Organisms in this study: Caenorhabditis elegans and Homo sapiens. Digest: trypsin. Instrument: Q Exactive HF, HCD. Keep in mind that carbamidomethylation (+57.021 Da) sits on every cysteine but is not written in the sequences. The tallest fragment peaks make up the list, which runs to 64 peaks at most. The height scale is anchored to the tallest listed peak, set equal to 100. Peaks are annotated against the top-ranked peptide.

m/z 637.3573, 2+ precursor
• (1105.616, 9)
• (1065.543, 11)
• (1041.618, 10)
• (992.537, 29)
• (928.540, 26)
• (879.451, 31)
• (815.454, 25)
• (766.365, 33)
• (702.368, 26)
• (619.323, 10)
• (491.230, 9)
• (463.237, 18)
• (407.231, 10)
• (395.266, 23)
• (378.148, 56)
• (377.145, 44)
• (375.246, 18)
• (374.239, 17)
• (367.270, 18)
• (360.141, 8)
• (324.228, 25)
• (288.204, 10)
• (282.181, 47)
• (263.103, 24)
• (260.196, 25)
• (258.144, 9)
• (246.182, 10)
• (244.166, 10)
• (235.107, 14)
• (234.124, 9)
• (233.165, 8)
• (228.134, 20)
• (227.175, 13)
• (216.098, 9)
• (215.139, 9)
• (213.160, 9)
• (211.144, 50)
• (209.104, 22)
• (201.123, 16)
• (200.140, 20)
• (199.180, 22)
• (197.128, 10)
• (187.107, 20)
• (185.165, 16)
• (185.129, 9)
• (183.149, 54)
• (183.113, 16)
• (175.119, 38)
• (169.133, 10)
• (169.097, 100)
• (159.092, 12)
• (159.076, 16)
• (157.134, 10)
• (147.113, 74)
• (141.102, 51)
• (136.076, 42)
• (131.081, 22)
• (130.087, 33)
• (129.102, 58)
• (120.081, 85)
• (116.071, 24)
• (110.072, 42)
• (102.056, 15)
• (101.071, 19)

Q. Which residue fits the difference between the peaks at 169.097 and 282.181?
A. The residue matching the gap of 113.084 is leucine or isoleucine (L/I), residue mass 113.084.

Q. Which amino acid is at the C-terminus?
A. The residue is lysine (K).

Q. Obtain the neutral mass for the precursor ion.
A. First m/z − 1.00728, then × 2: 1272.700 Da.

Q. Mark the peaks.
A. y1 +K = 147.113; y2 +I = 260.196; y3 +M[Oxidation] = 407.231; y6 +TEE = 766.365; y7 +I = 879.451; y8 +L = 992.537; y9 +I = 1105.616; b2 +AP = 169.097; b3 +I = 282.181; b4 +L = 395.266; y1-18 = 129.102; y1-17 = 130.087; y6-64 = 702.368; y7-64 = 815.454; y8-64 = 928.540; y9-64 = 1041.618; a2 = 141.102; a4 = 367.270; internal PIL = 324.228; internal TEE = 360.141; E immonium = 102.056

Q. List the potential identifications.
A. APILITEEM[Oxidation]IK
Probability correct: 99%

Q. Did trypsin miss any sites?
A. No missed sites.

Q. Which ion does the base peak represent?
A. Peak m/z 169.097 -> b2: the first 2 residues (AP), charge 1+.

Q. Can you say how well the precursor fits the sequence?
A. The computed m/z is 637.3572; the error is therefore +0.1 ppm.

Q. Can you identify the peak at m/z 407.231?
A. Peak at m/z 407.231, assigned y3: the last 3 residues (MIK), charge 1+.